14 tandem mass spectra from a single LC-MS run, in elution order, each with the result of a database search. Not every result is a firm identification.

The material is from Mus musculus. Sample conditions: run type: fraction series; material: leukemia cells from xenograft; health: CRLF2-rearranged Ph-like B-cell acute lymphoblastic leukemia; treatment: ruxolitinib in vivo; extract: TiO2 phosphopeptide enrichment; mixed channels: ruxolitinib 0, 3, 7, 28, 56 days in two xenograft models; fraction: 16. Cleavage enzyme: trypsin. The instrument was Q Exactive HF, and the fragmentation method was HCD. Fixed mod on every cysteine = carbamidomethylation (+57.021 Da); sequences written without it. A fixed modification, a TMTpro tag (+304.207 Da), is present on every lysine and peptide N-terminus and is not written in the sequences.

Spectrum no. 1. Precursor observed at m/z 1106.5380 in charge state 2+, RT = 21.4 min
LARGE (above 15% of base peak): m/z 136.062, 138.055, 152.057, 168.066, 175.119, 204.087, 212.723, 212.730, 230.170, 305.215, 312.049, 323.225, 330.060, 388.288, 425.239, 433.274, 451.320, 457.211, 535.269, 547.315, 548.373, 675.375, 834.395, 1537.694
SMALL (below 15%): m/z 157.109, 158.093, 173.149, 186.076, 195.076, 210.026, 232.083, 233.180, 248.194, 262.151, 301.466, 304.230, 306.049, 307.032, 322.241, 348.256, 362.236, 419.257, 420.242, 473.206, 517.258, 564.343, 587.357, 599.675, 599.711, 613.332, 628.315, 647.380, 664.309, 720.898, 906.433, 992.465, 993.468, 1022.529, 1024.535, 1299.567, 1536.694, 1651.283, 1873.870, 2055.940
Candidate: QNQPTSCVSAPASSETSR at M+1
Reliability: strong, 90%
Explained intensity: 22%
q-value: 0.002
Protein: E3 SUMO-protein ligase RanBP2 (Ranbp2, Q9ERU9)
Organism: Mus musculus
Assigned peaks: 175.119 (y1) | 262.151 (y2) | 834.395 (y8) | 992.465 (y10) | 1536.694 (y15) | 433.274 (b1) | 547.315 (b2) | 675.375 (b3) | 157.109 (y1-H2O) | 158.093 (y1-NH3) | 647.380 (a3) | 305.215 (tag ion) | 993.468 (y10 M+1) | 1537.694 (y15 M+1)

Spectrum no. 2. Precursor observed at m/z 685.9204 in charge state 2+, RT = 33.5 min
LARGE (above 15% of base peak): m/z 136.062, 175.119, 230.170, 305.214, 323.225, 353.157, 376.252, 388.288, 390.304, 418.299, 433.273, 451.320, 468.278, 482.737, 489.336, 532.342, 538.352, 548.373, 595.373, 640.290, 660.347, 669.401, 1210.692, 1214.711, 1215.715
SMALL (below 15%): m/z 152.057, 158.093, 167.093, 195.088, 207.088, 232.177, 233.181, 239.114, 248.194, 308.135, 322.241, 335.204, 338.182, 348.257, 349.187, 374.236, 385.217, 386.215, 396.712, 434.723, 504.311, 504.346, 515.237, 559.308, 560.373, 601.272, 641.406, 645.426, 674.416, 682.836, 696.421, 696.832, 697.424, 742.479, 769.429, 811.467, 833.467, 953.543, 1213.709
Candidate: AIANTSGK at M+1
Reliability: weak, 50%
Other possibilities: ALALSCK, very weak, 30%
Different peptides fit this precursor.
Assigned peaks (top candidate): 451.320 (y1) | 595.373 (y3) | 696.421 (y4) | 376.252 (b1) | 489.336 (b2) | 560.373 (b3) | 674.416 (b4) | 348.257 (a1) | 305.214 (tag ion) | 697.424 (y4 M+1)

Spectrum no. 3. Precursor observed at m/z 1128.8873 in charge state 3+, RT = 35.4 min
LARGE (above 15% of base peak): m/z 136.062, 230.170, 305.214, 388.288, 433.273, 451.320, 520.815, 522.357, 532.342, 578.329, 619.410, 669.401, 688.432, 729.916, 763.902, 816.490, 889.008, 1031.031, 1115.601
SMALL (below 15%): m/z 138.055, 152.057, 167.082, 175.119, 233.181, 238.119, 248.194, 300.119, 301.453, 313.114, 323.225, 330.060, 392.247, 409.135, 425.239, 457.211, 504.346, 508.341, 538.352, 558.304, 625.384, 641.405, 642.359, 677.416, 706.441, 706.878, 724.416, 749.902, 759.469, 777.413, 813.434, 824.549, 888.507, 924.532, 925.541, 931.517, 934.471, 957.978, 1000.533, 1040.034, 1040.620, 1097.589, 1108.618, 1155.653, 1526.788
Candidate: SKTDDQENVSSDGAQPSDGAS[+79.9663]PAK at M+1
Reliability: very strong, 99%
Explained intensity: 56%
Protein: Nuclear prelamin A recognition factor (Narf, Q9CYQ7)
Organism: Mus musculus
Assigned peaks: 451.320 (y1) | 522.357 (y2) | 619.410 (y3) | 392.247 (b1) | 824.549 (b2) | 1040.620 (b4) | 520.815 (b4^2) | 1155.653 (b5) | 578.329 (b5^2) | 642.359 (b6^2) | 706.878 (b7^2) | 1526.788 (b8) | 763.902 (b8^2) | 813.434 (b9^2) | 957.978 (b12^2) | 504.346 (y2-H2O) | 688.432 (y4-H3PO4) | 759.469 (y5-H3PO4) | 816.490 (y6-H3PO4) | 931.517 (y7-H3PO4) | 1115.601 (y9-H3PO4) | 558.304 (y9-H3PO4^2) | 300.119 (internal PSD) | 305.214 (tag ion)

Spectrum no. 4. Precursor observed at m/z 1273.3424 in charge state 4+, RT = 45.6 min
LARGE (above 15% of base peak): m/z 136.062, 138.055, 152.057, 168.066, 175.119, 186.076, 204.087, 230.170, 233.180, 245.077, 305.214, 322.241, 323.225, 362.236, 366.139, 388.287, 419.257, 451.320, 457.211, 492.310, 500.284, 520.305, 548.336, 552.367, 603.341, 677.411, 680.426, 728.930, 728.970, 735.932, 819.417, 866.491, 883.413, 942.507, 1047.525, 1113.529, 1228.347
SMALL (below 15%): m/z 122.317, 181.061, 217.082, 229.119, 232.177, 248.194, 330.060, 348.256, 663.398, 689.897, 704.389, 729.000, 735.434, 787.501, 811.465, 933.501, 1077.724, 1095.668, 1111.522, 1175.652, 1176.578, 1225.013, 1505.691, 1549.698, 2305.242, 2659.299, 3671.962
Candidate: GGTMT[+79.9663]DLDEQDDESMETTGKDEDENSTGNKGEQTK at M+1
Reliability: weak, 50%
Assigned peaks: 451.320 (y1) | 552.367 (y2) | 680.426 (y3) | 866.491 (y5) | 735.434 (y8^2) | 362.236 (b1) | 419.257 (b2) | 520.305 (b3) | 663.398 (y3-NH3) | 942.507 (y12-NH3^2) | 492.310 (a3) | 305.214 (tag ion) | 735.932 (y8^2 M+1)

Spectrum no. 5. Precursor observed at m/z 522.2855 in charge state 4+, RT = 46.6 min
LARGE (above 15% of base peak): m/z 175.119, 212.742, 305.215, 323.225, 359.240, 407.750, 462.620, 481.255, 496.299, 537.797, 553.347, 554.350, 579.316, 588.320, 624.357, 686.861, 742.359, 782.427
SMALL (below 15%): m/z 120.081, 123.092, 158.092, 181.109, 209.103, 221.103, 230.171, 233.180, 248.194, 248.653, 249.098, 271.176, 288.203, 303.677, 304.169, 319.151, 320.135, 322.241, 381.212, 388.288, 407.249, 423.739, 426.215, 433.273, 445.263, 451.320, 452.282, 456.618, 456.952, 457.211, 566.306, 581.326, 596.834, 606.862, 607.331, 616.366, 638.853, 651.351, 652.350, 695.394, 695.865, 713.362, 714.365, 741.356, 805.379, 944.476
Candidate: QQREDITQSAQHALR at M+1
Reliability: very strong, 99%
Explained intensity: 58%
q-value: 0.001
Protein: Interleukin enhancer-binding factor 3 (Ilf3, Q9Z1X4)
Organism: Mus musculus
Assigned peaks: 175.119 (y1) | 288.203 (y2) | 359.240 (y3) | 496.299 (y4) | 248.653 (y4^2) | 624.357 (y5) | 695.394 (y6) | 782.427 (y7) | 304.169 (y8^3) | 433.273 (b1) | 423.739 (b4^2) | 481.255 (b5^2) | 537.797 (b6^2) | 588.320 (b7^2) | 652.350 (b8^2) | 695.865 (b9^2) | 158.092 (y1-NH3) | 271.176 (y2-NH3) | 607.331 (y5-NH3) | 944.476 (b5-NH3) | 579.316 (b7-H2O^2) | 686.861 (b9-H2O^2) | 181.109 (internal HA-CO) | 209.103 (internal HA) | 305.215 (tag ion)

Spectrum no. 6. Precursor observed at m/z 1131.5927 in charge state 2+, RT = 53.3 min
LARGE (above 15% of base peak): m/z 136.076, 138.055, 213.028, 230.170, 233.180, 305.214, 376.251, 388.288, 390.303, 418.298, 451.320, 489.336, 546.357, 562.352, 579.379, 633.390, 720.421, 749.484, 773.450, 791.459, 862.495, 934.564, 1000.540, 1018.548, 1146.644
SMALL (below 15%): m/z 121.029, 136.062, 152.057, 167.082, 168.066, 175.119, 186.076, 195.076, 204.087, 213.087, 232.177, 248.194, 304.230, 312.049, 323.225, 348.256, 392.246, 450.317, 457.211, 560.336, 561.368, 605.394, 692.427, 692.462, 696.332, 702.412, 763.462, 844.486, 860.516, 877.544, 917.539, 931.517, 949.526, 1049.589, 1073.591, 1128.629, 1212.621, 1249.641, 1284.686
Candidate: LAGSSAASS[+79.9663]PN[+0.9840]GQGLQK
Reliability: strong, 90%
Explained intensity: 69%
Assigned peaks: 451.320 (y1) | 579.379 (y2) | 692.462 (y3) | 749.484 (y4) | 877.544 (y5) | 934.564 (y6) | 1049.589 (y7) | 1146.644 (y8) | 418.298 (b1) | 489.336 (b2) | 546.357 (b3) | 633.390 (b4) | 720.421 (b5) | 791.459 (b6) | 862.495 (b7) | 949.526 (b8) | 561.368 (y2-H2O) | 562.352 (y2-NH3) | 860.516 (y5-NH3) | 917.539 (y6-NH3) | 702.412 (b5-H2O) | 773.450 (b6-H2O) | 844.486 (b7-H2O) | 931.517 (b8-H2O) | 1018.548 (b9-H3PO4) | 390.303 (a1) | 605.394 (a4) | 692.427 (a5) | 763.462 (a6) | 213.087 (internal PN[+0.9840]) | 305.214 (tag ion)

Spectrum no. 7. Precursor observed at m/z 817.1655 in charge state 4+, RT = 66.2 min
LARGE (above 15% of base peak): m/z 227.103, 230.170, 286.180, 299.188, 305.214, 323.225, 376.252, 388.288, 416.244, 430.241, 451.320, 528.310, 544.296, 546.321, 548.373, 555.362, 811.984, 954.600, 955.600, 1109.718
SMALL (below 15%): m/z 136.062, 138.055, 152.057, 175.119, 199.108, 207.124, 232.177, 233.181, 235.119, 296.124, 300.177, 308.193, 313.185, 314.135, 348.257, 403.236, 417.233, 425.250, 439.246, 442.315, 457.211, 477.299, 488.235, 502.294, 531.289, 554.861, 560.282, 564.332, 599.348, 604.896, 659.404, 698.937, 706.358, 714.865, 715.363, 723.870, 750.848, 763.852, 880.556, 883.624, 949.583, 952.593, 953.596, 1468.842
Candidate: ATS[+79.9663]PPHLDGTS[+79.9663]NPESTVPEKK at M+1
Reliability: weak, 55%
Other possibilities: ATS[+79.9663]PPHLDGT[+79.9663]SNPESTVPEKK at M+1, weak, 40%
The peaks do not settle the modification site.
Protein: Protein PML (Pml, Q60953)
Organism: Mus musculus
Assigned peaks (top candidate): 451.320 (y1) | 883.624 (y2) | 442.315 (y2^2) | 1109.718 (y4) | 555.362 (y4^2) | 604.896 (y5^2) | 698.937 (y7^2) | 811.984 (y9^2) | 376.252 (b1) | 477.299 (b2) | 488.235 (b6^2) | 546.321 (b3-H3PO4) | 439.246 (b6-H3PO4^2) | 348.257 (a1) | 296.124 (internal PES-H2O) | 314.135 (internal PES) | 560.282 (internal PPHLD) | 659.404 (internal PEK) | 305.214 (tag ion)

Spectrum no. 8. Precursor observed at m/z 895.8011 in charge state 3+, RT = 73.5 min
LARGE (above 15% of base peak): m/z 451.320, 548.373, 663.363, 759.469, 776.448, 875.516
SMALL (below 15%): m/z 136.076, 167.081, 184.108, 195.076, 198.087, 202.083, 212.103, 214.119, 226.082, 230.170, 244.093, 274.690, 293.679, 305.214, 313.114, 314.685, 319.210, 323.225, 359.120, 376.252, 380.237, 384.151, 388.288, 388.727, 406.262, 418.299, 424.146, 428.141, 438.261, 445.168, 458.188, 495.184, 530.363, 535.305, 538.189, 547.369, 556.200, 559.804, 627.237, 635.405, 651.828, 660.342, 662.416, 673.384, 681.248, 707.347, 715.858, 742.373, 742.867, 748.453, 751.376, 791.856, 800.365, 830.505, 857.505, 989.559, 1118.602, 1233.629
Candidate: TEQIVNEDS[+79.9663]QAAALAPNPK at M+1
Reliability: very strong, 99%
Explained intensity: 73%
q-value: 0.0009
Protein: Telomere-associated protein RIF1 (Rif1, Q6PR54)
Organism: Mus musculus
Assigned peaks: 451.320 (y1) | 548.373 (y2) | 274.690 (y2^2) | 662.416 (y3) | 759.469 (y4) | 380.237 (y4^2) | 830.505 (y5) | 406.262 (b1) | 535.305 (b2) | 663.363 (b3) | 776.448 (b4) | 875.516 (b5) | 989.559 (b6) | 1118.602 (b7) | 1233.629 (b8) | 530.363 (y2-H2O) | 857.505 (b5-H2O) | 748.453 (a4) | 184.108 (internal PN-CO) | 212.103 (internal PN) | 214.119 (internal VN) | 226.082 (internal NE-H2O) | 244.093 (internal NE) | 359.120 (internal NED) | 458.188 (internal VNED) | 305.214 (tag ion)

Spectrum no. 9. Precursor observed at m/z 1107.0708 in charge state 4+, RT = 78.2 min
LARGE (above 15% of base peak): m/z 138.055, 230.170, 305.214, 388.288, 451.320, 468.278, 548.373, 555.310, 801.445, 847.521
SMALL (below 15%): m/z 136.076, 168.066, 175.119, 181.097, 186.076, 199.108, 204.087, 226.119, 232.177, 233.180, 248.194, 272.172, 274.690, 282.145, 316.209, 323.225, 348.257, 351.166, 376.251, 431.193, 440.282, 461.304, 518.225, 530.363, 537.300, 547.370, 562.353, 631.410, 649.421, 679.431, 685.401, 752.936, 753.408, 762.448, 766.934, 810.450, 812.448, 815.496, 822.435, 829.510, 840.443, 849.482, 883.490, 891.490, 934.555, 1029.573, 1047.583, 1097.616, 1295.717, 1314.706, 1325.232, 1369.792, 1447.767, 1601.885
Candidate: YSPTSPKYS[+79.9663]PTS[+79.9663]PKYSPTSPTYSPTTPK at M+1
Reliability: very weak, 30%
Other possibilities: YSPTSPKYSPTS[+79.9663]PKYS[+79.9663]PTSPTYSPTTPK at M+1, very weak, 25%; YSPTSPKYSPTS[+79.9663]PKYSPTS[+79.9663]PTYSPTTPK at M+1, very weak, 20%
The peaks do not settle the modification site.
Assigned peaks (top candidate): 451.320 (y1) | 548.373 (y2) | 274.690 (y2^2) | 649.421 (y3) | 847.521 (y5) | 934.555 (y6) | 1097.616 (y7) | 1295.717 (y9) | 468.278 (b1) | 555.310 (b2) | 753.408 (b4) | 840.443 (b5) | 1369.792 (b7) | 685.401 (b7^2) | 766.934 (b8^2) | 530.363 (y2-H2O) | 631.410 (y3-H2O) | 316.209 (y3-H2O^2) | 829.510 (y5-H2O) | 537.300 (b2-H2O) | 822.435 (b5-H2O) | 1601.885 (b9-H3PO4) | 801.445 (b9-H3PO4^2) | 440.282 (a1) | 812.448 (a5) | 181.097 (internal PT-H2O) | 199.108 (internal PT) | 815.496 (internal PTSPK) | 136.076 (imm(Y)) | 305.214 (tag ion)

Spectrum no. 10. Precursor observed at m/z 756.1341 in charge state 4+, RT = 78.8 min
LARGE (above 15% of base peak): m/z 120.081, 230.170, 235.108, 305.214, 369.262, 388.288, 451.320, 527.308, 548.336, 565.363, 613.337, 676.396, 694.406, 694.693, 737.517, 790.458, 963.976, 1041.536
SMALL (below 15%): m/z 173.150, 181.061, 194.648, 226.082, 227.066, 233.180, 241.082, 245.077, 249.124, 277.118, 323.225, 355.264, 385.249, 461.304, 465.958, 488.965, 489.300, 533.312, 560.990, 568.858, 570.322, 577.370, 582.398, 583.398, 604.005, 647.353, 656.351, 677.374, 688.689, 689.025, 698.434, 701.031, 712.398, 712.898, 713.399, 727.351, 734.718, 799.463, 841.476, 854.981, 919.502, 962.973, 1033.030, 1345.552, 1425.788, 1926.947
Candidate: KPYRIES[+79.9663]DEEEDFENK at M+1
Reliability: very strong, 99%
Explained intensity: 55%
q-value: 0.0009
Protein: Remodeling and spacing factor 1 (Rsf1, E9PWW9)
Organism: Mus musculus
Assigned peaks: 451.320 (y1) | 565.363 (y2) | 694.406 (y3) | 841.476 (y4) | 737.517 (b1) | 369.262 (b1^2) | 577.370 (b4^2) | 385.249 (b4^3) | 698.434 (b6^2) | 465.958 (b6^3) | 727.351 (b12^3) | 548.336 (y2-NH3) | 676.396 (y3-H2O) | 677.374 (y3-NH3) | 568.858 (b4-NH3^2) | 790.458 (b8-H3PO4^2) | 854.981 (b9-H3PO4^2) | 919.502 (b10-H3PO4^2) | 1041.536 (b12-H3PO4^2) | 227.066 (internal DE-H2O) | 245.077 (internal DE) | 249.124 (internal FE-CO) | 277.118 (internal FE) | 120.081 (imm(F)) | 305.214 (tag ion)

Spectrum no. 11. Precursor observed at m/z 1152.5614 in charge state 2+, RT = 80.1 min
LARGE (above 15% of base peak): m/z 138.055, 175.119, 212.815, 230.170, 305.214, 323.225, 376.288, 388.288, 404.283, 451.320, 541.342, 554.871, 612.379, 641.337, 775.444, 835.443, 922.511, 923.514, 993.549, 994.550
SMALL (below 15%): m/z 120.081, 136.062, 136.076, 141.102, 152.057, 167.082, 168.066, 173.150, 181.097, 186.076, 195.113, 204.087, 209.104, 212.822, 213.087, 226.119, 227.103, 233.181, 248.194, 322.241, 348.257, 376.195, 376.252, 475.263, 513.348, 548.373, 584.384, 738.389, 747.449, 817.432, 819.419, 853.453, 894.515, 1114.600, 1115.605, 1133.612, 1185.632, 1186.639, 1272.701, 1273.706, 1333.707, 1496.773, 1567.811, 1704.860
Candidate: VHAYFAPVT[+79.9663]PPPS[+79.9663]VGGSR at M+1
Reliability: strong, 90%
Explained intensity: 57%
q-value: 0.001
Protein: F-box/LRR-repeat protein 20 (Fbxl20, Q9CZV8)
Organism: Mus musculus
Assigned peaks: 175.119 (y1) | 376.195 (y4) | 475.263 (y5) | 404.283 (b1) | 541.342 (b2) | 612.379 (b3) | 775.444 (b4) | 922.511 (b5) | 993.549 (b6) | 641.337 (y7-H3PO4) | 738.389 (y8-H3PO4) | 835.443 (y9-H3PO4) | 1272.701 (b9-H3PO4) | 376.288 (a1) | 513.348 (a2) | 584.384 (a3) | 747.449 (a4) | 894.515 (a5) | 195.113 (internal PP) | 209.104 (internal HA) | 120.081 (imm(F)) | 136.076 (imm(Y)) | 305.214 (tag ion) | 923.514 (b5 M+1) | 994.550 (b6 M+1) | 1273.706 (b9-H3PO4 M+1)

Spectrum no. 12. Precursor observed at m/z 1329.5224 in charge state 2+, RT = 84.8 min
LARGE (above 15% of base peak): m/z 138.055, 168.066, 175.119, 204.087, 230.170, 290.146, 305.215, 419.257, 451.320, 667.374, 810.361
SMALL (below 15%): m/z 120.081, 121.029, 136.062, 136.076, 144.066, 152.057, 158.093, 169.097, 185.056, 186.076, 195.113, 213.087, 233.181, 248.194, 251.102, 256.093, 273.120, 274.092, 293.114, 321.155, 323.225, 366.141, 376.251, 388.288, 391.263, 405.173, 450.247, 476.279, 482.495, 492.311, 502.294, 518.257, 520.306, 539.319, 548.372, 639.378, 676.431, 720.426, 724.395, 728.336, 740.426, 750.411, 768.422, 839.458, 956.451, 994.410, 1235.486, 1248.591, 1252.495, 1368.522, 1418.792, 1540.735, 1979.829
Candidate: NTFTAWS[+79.9663]EEDS[+79.9663]DYEIDDR at M+1
Reliability: very strong, 99%
Explained intensity: 43%
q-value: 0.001
Protein: La-related protein 1 (Larp1, Q6ZQ58)
Organism: Mus musculus
Assigned peaks: 175.119 (y1) | 290.146 (y2) | 405.173 (y3) | 518.257 (y4) | 810.361 (y6) | 419.257 (b1) | 520.306 (b2) | 667.374 (b3) | 768.422 (b4) | 839.458 (b5) | 158.093 (y1-NH3) | 273.120 (y2-NH3) | 994.410 (y8-H3PO4) | 502.294 (b2-H2O) | 750.411 (b4-H2O) | 391.263 (a1) | 492.311 (a2) | 639.378 (a3) | 740.426 (a4) | 120.081 (imm(F)) | 136.076 (imm(Y)) | 305.215 (tag ion)

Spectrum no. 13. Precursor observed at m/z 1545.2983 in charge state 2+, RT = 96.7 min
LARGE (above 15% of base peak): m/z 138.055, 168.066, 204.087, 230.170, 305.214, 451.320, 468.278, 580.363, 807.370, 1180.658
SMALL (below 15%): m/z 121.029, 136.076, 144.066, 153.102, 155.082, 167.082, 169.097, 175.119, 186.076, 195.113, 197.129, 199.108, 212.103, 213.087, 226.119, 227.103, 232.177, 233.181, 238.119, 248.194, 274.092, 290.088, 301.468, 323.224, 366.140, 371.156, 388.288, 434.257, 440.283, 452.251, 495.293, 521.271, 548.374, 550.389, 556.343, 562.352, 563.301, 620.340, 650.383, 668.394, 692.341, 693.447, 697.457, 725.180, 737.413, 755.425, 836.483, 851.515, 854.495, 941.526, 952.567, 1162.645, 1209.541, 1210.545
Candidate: EEEDVSSEPEASPSADTTILFVK at M+1
Reliability: strong, 85%
Explained intensity: 21%
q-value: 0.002
Protein: Translocon-associated protein subunit alpha (Ssr1, Q9CY50)
Organism: Mus musculus
Assigned peaks: 451.320 (y1) | 550.389 (y2) | 697.457 (y3) | 434.257 (b1) | 563.301 (b2) | 692.341 (b3) | 807.370 (b4) | 1209.541 (b8) | 305.214 (tag ion) | 1210.545 (b8 M+1)

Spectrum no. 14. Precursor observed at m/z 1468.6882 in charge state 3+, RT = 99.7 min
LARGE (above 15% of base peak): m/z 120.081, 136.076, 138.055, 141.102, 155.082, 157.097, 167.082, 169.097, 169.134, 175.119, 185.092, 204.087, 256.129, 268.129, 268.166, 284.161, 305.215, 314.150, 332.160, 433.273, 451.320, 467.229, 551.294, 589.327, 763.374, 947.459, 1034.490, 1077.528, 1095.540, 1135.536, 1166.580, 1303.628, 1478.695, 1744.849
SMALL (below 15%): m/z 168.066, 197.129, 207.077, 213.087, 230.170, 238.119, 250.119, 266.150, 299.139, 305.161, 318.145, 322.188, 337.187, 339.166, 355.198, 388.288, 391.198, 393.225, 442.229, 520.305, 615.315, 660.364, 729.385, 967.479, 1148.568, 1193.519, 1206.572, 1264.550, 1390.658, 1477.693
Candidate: QSS[+79.9663]ASGYQAPSTPSFPVSPAYYPGLSSPATSPSPDSAAFR at M+2
Reliability: moderate, 75%
Other possibilities: QSSAS[+79.9663]GYQAPSTPSFPVSPAYYPGLSSPATSPSPDSAAFR at M+2, very weak, 20%
The peaks do not settle the modification site.
Protein: Tensin-1 (Tns1, E9Q0S6)
Organism: Mus musculus
Assigned peaks (top candidate): 175.119 (y1) | 322.188 (y2) | 393.225 (y3) | 551.294 (y5) | 763.374 (y7) | 947.459 (y9) | 1034.490 (y10) | 1135.536 (y11) | 1206.572 (y12) | 1303.628 (y13) | 1390.658 (y14) | 1477.693 (y15) | 1744.849 (y18) | 433.273 (b1) | 520.305 (b2) | 1193.519 (b8) | 1264.550 (b9) | 305.161 (y2-NH3) | 589.327 (b3-H3PO4) | 660.364 (b4-H3PO4) | 967.479 (b7-H3PO4) | 1095.540 (b8-H3PO4) | 1166.580 (b9-H3PO4) | 141.102 (internal AP-CO) | 155.082 (internal PG) | 157.097 (internal PS-CO) | 167.082 (internal PS-H2O) | 169.097 (internal AP) | 169.134 (internal PV-CO) | 185.092 (internal PS) | 197.129 (internal PV) | 213.087 (internal PD) | 238.119 (internal APS-H2O) | 256.129 (internal APS) | 266.150 (internal PVS-H2O) | 268.166 (internal PGL) | 284.161 (internal PVS) | 314.150 (internal PSF-H2O) | 318.145 (internal YPG) | 332.160 (internal PSF) | 355.198 (internal VSPA) | 442.229 (internal PGLSS) | 615.315 (internal PSFPVS) | 120.081 (imm(F)) | 136.076 (imm(Y)) | 305.215 (tag ion) | 1478.695 (y15 M+1)